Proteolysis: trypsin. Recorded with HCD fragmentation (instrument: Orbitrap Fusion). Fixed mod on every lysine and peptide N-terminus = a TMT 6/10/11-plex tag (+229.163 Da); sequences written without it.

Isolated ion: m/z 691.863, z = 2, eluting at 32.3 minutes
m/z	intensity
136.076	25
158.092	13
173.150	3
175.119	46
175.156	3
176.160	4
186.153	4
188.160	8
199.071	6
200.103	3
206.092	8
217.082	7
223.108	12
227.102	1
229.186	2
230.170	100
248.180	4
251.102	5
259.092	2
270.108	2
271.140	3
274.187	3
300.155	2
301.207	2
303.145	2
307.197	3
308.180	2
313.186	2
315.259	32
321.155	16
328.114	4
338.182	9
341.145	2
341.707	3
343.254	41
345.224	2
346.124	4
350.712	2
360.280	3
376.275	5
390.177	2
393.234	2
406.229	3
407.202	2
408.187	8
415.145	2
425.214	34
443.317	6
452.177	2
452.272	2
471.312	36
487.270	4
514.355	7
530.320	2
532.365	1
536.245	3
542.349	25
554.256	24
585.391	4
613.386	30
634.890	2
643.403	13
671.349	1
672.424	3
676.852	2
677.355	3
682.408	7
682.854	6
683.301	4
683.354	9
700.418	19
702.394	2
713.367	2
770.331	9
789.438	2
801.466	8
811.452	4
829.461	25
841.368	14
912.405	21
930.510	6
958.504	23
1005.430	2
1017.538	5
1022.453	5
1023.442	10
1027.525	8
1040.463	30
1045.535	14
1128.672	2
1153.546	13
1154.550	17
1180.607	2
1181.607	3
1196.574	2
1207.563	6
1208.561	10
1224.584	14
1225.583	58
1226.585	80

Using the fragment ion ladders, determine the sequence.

Neutral precursor mass: 1381.711 Da, from m/z 691.863 at charge 2+.

y series, read from the C-terminus, beginning at water plus a proton (19.018):
y1 175.119: +156.101 = R
y2 338.182: +163.063 = Y
y3 425.214: +87.032 = S
y4 554.256: +129.042 = E
y5 683.301: +129.045 = E
y6 770.331: +87.030 = S
y7 841.368: +71.037 = A
y8 912.405: +71.037 = A
y9 1040.463: +128.058 = Q
Remainder from the last y ion to MH+: 342.26 = L/I with the terminal +229.16

Stepping through the b ions from the N-terminus, beginning from a proton (1.007):
b1 343.254: +342.247 = L/I with the terminal +229.16
b2 471.312: +128.058 = Q
b3 542.349: +71.037 = A
b4 613.386: +71.037 = A
b5 700.418: +87.032 = S
b6 829.461: +129.043 = E
b7 958.504: +129.043 = E
b8 1045.535: +87.031 = S
MH+ - H2O - last b ion: 319.17 = a mass that would fit R + Y

Sequence matched: LQAASEESYR (theoretical mass 1381.704 Da). The ladders do not distinguish L from I.

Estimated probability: 90%
Identified fragments: 175.119: y1+, 338.182: y2+, 425.214: y3+, 554.256: y4+, 683.301: y5+, 770.331: y6+, 841.368: y7+, 912.405: y8+, 1040.463: y9+, 343.254: b1+, 471.312: b2+, 542.349: b3+, 613.386: b4+, 700.418: b5+, 829.461: b6+, 958.504: b7+, 1045.535: b8+, 158.092: y1-NH3+, 321.155: y2-NH3+, 407.202: y3-H2O+, 408.187: y3-NH3+, 536.245: y4-H2O+, 1022.453: y9-H2O+, 1023.442: y9-NH3+, 682.408: b5-H2O+, 811.452: b6-H2O+, 1027.525: b8-H2O+, 315.259: a1+, 443.317: a2+, 514.355: a3+, 585.391: a4+, 672.424: a5+, 801.466: a6+, 930.510: a7+, 1017.538: a8+, 682.854: prec-H2O++, 199.071: int. SE-H2O, 200.103: int. QA, 217.082: int. SE, 223.108: int. SY-CO, 251.102: int. SY, 259.092: int. EE, 271.140: int. QAA, 328.114: int. SEE-H2O, 346.124: int. SEE, 136.076: imm Y, 230.170: whole tag